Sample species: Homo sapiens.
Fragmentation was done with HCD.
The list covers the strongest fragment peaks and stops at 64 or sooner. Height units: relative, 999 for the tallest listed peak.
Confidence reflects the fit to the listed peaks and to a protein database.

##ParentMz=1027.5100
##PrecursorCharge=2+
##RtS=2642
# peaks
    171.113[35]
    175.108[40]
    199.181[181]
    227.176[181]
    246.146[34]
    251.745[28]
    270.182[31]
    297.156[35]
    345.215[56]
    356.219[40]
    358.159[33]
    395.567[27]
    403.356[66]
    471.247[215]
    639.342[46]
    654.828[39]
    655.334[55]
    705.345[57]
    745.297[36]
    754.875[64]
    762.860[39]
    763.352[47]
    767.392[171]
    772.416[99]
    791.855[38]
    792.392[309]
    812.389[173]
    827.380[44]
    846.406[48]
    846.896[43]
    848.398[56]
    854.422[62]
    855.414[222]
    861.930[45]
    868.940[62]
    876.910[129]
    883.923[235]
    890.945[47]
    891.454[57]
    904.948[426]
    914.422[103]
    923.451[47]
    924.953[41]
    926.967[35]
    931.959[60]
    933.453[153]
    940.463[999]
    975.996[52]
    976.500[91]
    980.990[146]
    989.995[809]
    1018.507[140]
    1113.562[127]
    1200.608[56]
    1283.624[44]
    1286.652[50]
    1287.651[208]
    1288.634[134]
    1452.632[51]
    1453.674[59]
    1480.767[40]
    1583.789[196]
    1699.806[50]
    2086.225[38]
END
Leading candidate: IIEDPAQSSGFHPSGSVVAVG
Chance of being right: 0.99
Modifications: none
Chemical formula: C90H140N24O31
Precursor error: -3.0 ppm
Matched intensity: 71%
Bond coverage: 12 of 20
Protein match: Echinoderm microtubule-associated protein-like 1 (EML1, O00423)
Position in protein: 582-602
Organism: Homo sapiens
Residues the ladder does not order: P5-A6, G10-H12, P13-V17
Identified fragments:
ion	m/z
y2	175.108
y3	246.146
y4	345.215
y9	772.416
y12	1113.562
y13	1200.608
y14	1287.651
y17	1583.789
y17^2	792.392
y19^2	914.422
b2	227.176
b3	356.219
b4	471.247
b6	639.342
b7	767.392
b8	854.422
b17^2	855.414
b18^2	904.948
b19^2	940.463
b20^2	989.995
y10-H2O	891.454
b9-H2O	923.451
b17-H2O^2	846.406
b17-NH3^2	846.896
b19-NH3^2	931.959
b20-H2O^2	980.990
a2	199.181
prec-H2O^2	1018.507
internal VA	171.113
internal VVA	270.182
internal PAQ	297.156
internal IED	358.159